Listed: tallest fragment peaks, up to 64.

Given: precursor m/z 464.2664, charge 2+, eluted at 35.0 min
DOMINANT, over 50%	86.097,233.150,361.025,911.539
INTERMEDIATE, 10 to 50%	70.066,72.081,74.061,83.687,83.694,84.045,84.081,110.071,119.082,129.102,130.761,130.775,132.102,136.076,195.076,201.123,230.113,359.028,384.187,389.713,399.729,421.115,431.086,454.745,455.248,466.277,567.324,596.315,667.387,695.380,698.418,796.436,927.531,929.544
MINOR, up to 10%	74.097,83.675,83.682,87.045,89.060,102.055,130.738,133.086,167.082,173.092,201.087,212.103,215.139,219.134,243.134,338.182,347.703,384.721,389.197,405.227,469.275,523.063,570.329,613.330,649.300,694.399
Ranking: {"TQKTHVTL": "99%"}
Modifications: none; Calculated mass: 926.5185 Da; Precursor error: -0.3 ppm; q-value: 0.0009; Protein match: Trafficking protein particle complex subunit 11 (TRAPPC11, Q7Z392); Protein positions: 802-809; Species: Homo sapiens; Measured neutral mass: 926.518 Da; Residues the ladder does not order: T1-Q2
Explained peaks:
72.08,imm V
74.06,a1+
84.05,imm Q-NH3
84.08,imm K-NH3
86.10,imm L/I
110.07,imm H
132.10,y1+
212.10,b2-H2O+
215.14,y2-H2O+
230.11,b2+
233.15,y2+
338.18,int THV
389.71,b7-H2O++
405.23,y7-NH3++
466.28,int KTHV
469.28,y4+
570.33,y5+
596.32,b5+
667.39,a6+
695.38,b6+
698.42,y6+
796.44,b7+
927.53,precursor+

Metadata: Organism(s): Homo sapiens. Conditions of this sample: material: lung tumor tissue; clinical group: non-small cell lung carcinoma; extract: MHC class I immunoprecipitation (W6/32), eluted peptides. No digest: the peptides were measured without adding a protease. Source instrument: orbitrap.